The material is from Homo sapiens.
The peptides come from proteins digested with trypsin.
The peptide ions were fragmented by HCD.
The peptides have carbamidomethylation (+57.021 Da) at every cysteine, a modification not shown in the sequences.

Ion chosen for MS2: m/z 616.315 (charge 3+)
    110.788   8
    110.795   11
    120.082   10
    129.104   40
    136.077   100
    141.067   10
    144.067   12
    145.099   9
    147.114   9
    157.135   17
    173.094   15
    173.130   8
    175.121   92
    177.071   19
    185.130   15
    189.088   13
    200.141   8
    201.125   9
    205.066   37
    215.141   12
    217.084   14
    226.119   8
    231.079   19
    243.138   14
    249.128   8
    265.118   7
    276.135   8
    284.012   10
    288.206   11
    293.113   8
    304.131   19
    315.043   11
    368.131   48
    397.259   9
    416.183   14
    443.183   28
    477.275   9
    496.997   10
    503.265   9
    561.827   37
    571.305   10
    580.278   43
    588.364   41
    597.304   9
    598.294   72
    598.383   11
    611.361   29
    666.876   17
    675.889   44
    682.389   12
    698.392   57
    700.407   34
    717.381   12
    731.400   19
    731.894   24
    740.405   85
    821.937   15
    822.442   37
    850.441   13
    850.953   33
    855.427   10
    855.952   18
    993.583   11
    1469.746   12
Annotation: 136.077 = Y immonium, 175.121 = y1, 740.405 = y12++, 368.131 = b3, 675.889 = y11++, 205.066 = b2, 561.827 = y9++, 611.361 = y10++, 731.894 = y12-NH3++, 304.131 = b3-CH4SO, 731.400 = y12-H2O++, 177.071 = a2, 666.876 = y11-H2O++, 821.937 = y13++, 850.441 = y14++, 189.088 = TS internal, 141.067 = b2-CH4SO, 120.082 = F immonium, 201.125 = SI internal, 173.130 = SI-CO internal, 293.113 = YE internal, 249.128 = FT internal, 265.118 = YE-CO internal
Putative IDs: {"M[+15.9949]GYEEVSQKFTSIRR": "99%"}
Calculated monoisotopic mass: 1845.9043 Da
Source protein: Ubiquitin thioesterase otulin (OTULIN, Q96BN8)
Location: 108-122
Stretches of unproven order: S7-R14